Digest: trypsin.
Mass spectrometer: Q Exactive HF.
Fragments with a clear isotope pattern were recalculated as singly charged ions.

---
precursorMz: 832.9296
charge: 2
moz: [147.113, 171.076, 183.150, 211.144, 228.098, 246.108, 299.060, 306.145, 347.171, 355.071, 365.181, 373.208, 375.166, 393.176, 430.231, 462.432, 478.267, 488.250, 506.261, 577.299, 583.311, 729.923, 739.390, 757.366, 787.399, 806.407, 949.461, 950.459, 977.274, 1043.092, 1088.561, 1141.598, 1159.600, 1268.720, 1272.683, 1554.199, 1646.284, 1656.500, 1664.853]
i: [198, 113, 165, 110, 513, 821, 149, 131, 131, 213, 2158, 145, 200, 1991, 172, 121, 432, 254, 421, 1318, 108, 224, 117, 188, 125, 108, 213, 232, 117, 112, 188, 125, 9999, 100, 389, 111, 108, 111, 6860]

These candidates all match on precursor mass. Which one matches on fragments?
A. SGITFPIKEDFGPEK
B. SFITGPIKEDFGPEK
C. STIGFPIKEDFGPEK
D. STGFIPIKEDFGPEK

Pick D, STGFIPIKEDFGPEK. Matched b and y ions by option: 8 for A, 8 for B, 8 for C and 11 for D.

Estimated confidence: high
Interpreted peaks: y1 (147.113), b2-18 (171.076), IP-28 internal (183.150), IP internal (211.144), b3-18 (228.098), b3 (246.108), TGF internal (306.145), a4 (365.181), y3 (373.208), b4-18 (375.166), b4 (393.176), y4 (430.231), b9-18^2+ (478.267), b5-18 (488.250), b5 (506.261), y5 (577.299), PIKED internal (583.311), y8 (949.461), y8 iso1 (950.459), b10 (1088.561), y10-18 (1141.598), y10 (1159.600), y11 (1272.683), precursor (1664.853)